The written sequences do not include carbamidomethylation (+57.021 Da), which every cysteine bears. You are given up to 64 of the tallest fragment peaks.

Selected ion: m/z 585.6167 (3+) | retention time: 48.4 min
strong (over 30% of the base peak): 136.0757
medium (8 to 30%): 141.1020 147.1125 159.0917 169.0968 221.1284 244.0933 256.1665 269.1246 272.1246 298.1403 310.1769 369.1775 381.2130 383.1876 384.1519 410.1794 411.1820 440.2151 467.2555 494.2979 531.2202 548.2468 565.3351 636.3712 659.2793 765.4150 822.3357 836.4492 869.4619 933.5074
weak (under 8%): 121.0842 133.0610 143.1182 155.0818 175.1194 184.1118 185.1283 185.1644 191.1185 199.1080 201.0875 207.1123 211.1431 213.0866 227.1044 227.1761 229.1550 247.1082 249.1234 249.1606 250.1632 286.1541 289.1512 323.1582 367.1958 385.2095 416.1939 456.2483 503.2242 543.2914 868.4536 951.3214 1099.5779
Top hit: DPGNFQYPAEAALAYK, probability 0.99
Molecular formula: C81H115N19O25
Precursor error: -1.6 ppm
Explained intensity: 63%
Bond coverage: 13 of 15
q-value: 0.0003
Observed mass: 1753.828 Da
Identified fragments: imm. Y = 136.0757; y1 = 147.1125; b6 = 659.2793; b7 = 822.3357; y2 = 310.1769; y7 = 765.4150; b5 = 531.2202; b4 = 384.1519; internal-PGN = 269.1246; y9 = 933.5074; internal-AEA = 272.1246; internal-PA = 169.0968; y8 = 836.4492; internal-PA-CO = 141.1020; internal-PAE = 298.1403; y5 = 565.3351; internal-PAEAA = 440.2151; y9^2 = 467.2555; y4 = 494.2979; y3 = 381.2130; y6 = 636.3712; internal-AAL = 256.1665; internal-PAEA = 369.1775; b2 = 213.0866; internal-PGNF = 416.1939; a5 = 503.2242; internal-AE = 201.0875; internal-AL = 185.1283; internal-EAAL = 385.2095; internal-PG = 155.0818

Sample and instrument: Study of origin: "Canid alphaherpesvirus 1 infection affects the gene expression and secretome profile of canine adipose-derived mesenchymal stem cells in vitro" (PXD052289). This sample is of Canis lupus familiaris origin. Recorded for this sample: material: secretome (conditioned medium) of adipose-derived mesenchymal stem cells; medium: DMEM low glucose. Cleavage enzyme: trypsin. The instrument used was Q Exactive Plus.